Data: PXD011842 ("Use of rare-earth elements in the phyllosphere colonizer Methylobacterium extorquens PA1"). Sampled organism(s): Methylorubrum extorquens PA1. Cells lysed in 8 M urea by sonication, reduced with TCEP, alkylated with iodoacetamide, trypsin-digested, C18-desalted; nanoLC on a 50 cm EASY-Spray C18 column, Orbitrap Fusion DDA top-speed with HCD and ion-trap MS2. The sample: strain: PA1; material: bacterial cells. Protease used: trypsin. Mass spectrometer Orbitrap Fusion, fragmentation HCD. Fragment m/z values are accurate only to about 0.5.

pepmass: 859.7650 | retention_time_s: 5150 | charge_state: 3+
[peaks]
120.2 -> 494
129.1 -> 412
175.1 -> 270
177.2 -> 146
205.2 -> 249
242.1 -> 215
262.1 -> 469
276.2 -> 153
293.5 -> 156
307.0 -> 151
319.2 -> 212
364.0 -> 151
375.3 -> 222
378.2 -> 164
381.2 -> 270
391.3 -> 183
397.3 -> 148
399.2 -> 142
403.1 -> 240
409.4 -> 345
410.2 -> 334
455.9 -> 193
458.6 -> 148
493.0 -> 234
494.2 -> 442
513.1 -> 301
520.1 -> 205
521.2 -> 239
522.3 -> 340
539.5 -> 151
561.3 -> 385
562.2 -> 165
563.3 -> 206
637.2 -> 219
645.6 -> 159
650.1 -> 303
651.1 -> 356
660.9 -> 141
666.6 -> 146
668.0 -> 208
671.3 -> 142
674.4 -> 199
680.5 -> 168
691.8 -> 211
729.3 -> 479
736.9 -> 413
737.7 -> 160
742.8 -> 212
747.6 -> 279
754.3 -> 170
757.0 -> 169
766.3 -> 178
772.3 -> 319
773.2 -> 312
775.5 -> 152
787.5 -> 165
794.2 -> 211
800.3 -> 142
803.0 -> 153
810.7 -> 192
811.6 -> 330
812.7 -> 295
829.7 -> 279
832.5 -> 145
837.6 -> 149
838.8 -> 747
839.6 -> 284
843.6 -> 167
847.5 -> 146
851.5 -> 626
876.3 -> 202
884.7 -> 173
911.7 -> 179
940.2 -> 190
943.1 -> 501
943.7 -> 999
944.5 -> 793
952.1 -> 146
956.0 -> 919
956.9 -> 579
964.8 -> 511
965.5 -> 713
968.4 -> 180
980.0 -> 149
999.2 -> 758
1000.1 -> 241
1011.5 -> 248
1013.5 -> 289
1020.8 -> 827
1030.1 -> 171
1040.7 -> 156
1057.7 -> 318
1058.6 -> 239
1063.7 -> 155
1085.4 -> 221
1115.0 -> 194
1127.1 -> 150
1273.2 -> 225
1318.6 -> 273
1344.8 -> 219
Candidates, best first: {"GFGFIQPEDGSK[Carbamyl]DVFVHISAVER": "80%", "something else": "20%"}
Ion assignments: imm F 120.2, y1 175.1, a2 177.2, b2 205.2, b3 262.1, b4-H2O 391.3, y3 403.1, b4 409.4, y8^2 455.9, b5 522.3, y5 561.3, y5 M+1 562.2, y6 674.4, b7 747.6, y14^2 794.2, y7 811.6, y15^2 851.5, b8 876.3, b17-H2O^2 943.7, y17^2 964.8, y9 1057.7, y9 M+1 1058.6, y19^2 1085.4